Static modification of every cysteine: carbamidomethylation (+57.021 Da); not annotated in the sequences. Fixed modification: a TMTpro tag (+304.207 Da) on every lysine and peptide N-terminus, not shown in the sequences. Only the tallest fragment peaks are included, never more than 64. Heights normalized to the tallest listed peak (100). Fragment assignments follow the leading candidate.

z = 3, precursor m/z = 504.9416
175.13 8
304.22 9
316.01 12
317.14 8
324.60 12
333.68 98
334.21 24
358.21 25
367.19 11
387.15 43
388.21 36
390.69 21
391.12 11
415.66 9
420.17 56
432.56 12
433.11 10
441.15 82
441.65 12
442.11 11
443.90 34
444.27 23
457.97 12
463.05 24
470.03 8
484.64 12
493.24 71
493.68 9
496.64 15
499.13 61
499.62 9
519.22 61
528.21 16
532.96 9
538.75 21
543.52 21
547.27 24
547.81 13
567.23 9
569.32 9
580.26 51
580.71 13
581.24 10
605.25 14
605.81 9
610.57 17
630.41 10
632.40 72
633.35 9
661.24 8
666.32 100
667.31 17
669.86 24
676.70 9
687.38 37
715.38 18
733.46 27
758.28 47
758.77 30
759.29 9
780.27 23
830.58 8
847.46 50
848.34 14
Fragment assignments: 175.13 = y1, 304.22 = y2, 333.68 = y5(2+), 390.69 = y6(2+), 420.17 = b1, 441.15 = y3, 441.65 = y7(2+), 499.13 = parent-H2O(3+), 519.22 = b2, 547.27 = y9(2+), 569.32 = y4, 605.25 = b8(2+), 632.40 = b3, 633.35 = b3 isotope, 666.32 = y5, 667.31 = y5 isotope, 669.86 = b9(2+), 715.38 = b4-H2O, 733.46 = b4, 780.27 = y6, 847.46 = b5, 848.34 = b5 isotope
Possible identities:
  DVLTNPQHER, 99%
Formula: C58[13C]7H106N18[15N]2O21
Calculated mass: 1511.8017 Da
Precursor mass error: +0.8 ppm
Explained intensity: 51%
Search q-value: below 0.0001
Protein match: ABC-type polar-amino-acid transporter (KY5_5400c, A0A291QFT1)
Location: 236-245
Taxon: Streptomyces formicae
Observed mass: 1511.803 Da
Residues whose order the peaks leave open: none

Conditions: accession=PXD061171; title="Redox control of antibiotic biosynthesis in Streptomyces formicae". The sample is from Streptomyces formicae. Biomass from SFM agar (5 days, cellophane) lysed in SDS, chloroform/methanol precipitation, trypsin digestion in SDC, TMT16plex labelling, pooled, high-pH reversed-phase fractionation, LC-MS/MS on Orbitrap Eclipse. Sample details: material: whole-cell biomass; medium: SFM agar; time: 5 days growth. The digesting enzyme was trypsin. Precursors were fragmented using CID; instrument: Orbitrap Eclipse. Expect fragment mass errors of up to 0.5 m/z.